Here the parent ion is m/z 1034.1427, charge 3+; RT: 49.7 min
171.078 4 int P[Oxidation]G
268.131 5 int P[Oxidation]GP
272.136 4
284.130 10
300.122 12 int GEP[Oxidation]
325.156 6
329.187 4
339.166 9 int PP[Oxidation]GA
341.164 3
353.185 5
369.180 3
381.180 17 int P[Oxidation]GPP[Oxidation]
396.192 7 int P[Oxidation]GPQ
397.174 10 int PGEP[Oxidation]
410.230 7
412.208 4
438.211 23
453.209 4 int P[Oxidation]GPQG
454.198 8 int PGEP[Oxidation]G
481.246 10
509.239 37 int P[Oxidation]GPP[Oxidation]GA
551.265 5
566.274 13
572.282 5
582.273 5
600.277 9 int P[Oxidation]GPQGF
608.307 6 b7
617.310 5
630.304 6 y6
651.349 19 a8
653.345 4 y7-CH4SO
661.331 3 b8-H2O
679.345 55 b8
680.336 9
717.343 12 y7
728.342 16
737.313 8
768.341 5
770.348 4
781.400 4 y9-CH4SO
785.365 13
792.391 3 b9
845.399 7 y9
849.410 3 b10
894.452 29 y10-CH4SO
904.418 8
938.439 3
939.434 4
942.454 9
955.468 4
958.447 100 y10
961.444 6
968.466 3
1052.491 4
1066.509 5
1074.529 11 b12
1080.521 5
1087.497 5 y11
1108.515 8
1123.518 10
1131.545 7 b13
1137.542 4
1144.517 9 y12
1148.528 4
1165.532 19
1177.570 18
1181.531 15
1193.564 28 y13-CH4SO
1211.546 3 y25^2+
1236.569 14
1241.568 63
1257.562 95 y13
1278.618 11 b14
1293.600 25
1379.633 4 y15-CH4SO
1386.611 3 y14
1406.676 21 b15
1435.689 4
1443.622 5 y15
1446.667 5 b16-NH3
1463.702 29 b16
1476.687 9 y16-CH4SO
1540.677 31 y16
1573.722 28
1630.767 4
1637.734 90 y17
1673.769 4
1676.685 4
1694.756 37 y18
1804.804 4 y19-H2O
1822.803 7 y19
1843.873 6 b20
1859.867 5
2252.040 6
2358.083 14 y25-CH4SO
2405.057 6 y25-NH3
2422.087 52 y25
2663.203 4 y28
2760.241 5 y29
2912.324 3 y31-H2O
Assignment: GLP[Oxidation]GPP[Oxidation]GAP[Oxidation]GPQGFQGPPGEP[Oxidation]GEP[Oxidation]GASGPM[Oxidation]GPR [0.75]

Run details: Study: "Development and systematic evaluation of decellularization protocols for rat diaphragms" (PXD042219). The analysed material came from Rattus norvegicus. Digestion of the proteins employed trypsin. The instrument used was impact II.